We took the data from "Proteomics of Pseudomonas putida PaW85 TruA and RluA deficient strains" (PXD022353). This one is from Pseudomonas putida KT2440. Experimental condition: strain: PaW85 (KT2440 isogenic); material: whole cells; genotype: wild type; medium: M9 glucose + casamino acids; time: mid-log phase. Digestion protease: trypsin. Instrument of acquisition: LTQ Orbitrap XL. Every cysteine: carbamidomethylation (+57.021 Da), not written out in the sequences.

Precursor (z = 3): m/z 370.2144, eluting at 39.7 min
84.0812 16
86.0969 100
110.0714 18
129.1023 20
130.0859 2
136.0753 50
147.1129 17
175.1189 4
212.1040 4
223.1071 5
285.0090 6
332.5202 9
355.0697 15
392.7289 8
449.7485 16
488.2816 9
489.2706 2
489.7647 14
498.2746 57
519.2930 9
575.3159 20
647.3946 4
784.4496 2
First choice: LPNHKLCVK [0.99]
Intensity explained: 73%
Bonds covered: 6 of 8
Taxon: Pseudomonas putida
Observed mass: 1107.621 Da
Ions assigned: imm(K-NH3) (84.08), imm(L/I) (86.10), imm(H) (110.07), y1-H2O (129.10), y1-NH3 (130.09), y1 (147.11), int. PN (212.10), y8+++ (332.52), y6++ (392.73), y7++ (449.75), y8-NH3++ (489.76), y8++ (498.27), y4 (519.29), y5 (647.39), y6 (784.45)